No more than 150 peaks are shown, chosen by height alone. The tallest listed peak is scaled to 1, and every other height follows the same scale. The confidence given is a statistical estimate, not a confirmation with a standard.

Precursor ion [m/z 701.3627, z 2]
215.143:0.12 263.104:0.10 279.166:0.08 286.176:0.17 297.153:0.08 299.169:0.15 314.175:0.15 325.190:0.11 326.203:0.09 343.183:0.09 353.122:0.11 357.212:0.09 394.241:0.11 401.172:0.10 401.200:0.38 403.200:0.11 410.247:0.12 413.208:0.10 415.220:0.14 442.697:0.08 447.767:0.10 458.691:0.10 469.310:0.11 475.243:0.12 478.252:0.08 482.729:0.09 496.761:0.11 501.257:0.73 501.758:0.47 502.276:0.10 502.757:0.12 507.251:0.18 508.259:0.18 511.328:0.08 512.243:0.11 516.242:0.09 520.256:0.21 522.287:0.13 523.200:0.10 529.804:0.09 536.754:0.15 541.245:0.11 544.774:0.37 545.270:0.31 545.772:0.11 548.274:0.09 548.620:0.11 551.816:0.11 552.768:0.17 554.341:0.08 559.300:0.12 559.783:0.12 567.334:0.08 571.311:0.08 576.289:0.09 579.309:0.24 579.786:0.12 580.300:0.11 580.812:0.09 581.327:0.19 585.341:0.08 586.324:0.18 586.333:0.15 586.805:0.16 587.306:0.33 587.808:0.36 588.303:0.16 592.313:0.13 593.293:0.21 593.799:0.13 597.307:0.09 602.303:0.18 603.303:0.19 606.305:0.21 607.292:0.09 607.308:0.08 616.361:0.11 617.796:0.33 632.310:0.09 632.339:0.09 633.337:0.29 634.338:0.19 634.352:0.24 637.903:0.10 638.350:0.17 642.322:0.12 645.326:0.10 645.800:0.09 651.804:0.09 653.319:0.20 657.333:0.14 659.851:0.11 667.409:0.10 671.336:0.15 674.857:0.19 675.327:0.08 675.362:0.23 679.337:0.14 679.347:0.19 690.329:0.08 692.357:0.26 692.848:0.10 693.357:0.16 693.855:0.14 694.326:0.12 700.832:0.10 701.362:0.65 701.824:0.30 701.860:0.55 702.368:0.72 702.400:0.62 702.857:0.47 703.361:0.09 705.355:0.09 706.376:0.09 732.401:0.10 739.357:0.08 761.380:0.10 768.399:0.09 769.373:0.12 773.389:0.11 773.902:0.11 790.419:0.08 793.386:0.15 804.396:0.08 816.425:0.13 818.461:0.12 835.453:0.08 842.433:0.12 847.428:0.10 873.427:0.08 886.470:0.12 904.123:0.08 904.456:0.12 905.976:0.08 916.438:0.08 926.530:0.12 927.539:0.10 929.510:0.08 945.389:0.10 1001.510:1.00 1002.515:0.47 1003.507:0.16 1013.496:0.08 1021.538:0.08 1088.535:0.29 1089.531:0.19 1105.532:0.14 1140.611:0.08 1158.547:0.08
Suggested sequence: AEISPDGVLVMDR, probability 0.90
Modifications: none
Molecular formula: C59H100N16O21S
Mass error: +9.9 ppm
Precursor neutral mass: 1400.711 Da
Peaks accounted for: 520.256: y4 | 633.337: y5 | 732.401: y6 | 904.456: y8 | 1001.510: y9 | 501.257: y9++ | 1088.535: y10 | 544.774: y10++ | 314.175: b3 | 401.200: b4 | 769.373: b8 | 592.313: y11-H2O++ | 657.333: y12-NH3++ | 286.176: a3 | 692.357: p-H2O++ | 692.848: p-NH3++ | 581.327: internal PDGVLV | 501.758: y9++ iso1 | 545.270: y10++ iso1 | 545.772: y10++ iso2 | 634.338: y5 iso1 | 1002.515: y9 iso1 | 1089.531: y10 iso1

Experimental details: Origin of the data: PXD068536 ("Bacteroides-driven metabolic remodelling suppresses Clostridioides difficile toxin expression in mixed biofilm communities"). The biological source of the sample is Phocaeicola dorei CL02T00C15. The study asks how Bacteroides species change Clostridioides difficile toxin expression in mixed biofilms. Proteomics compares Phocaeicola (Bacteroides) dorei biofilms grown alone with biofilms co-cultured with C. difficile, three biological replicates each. Sample details: strain: CL02T00C15; medium: SAB+ broth. Digestion of the proteins employed trypsin. MS instrument: timsTOF Pro.